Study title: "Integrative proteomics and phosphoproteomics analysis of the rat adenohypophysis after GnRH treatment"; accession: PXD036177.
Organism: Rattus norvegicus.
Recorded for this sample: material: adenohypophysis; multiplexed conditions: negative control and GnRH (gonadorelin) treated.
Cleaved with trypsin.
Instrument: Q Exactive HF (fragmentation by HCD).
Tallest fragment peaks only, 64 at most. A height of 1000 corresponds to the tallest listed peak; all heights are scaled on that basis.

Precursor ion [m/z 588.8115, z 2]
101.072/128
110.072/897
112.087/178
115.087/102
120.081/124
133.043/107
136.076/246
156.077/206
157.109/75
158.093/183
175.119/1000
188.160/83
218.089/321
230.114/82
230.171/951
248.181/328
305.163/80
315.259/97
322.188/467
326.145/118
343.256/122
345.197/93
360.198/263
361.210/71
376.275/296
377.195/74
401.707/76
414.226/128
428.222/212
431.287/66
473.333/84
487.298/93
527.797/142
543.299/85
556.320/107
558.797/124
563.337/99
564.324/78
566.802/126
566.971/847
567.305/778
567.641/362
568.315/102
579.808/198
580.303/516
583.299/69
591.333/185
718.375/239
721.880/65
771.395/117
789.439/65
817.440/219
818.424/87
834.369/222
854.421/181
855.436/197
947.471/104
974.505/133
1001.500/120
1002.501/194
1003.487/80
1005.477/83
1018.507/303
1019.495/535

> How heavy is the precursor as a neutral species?
1175.608 Da, the result of (m/z minus 1.00728) times 2.

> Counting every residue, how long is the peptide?
Its length is 7 residues.

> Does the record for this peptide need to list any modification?
Yes. What should be reported: a TMT 6/10/11-plex tag on the N-terminus and carbamidomethylation on C3.

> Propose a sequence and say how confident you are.
1. (tmt)-ITC(cam)NHFR (0.85)

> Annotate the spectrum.
- imm(H), 110.072
- imm(R-17), 112.087
- imm(F), 120.081
- imm(C(cam)), 133.043
- y1-18, 157.109
- y1-17, 158.093
- y1, 175.119
- tag ion, 230.171
- y2-17, 305.163
- a1, 315.259
- y2, 322.188
- b1, 343.256
- b5^2, 428.222
- precursor-18^2, 579.808
- precursor-17^2, 580.303
- b4, 718.375
- y6, 834.369
- b5, 855.436
- a6, 974.505
- b6, 1002.501

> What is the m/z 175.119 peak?
Peak m/z 175.119 -> y1: the last residue (R), charge 1+.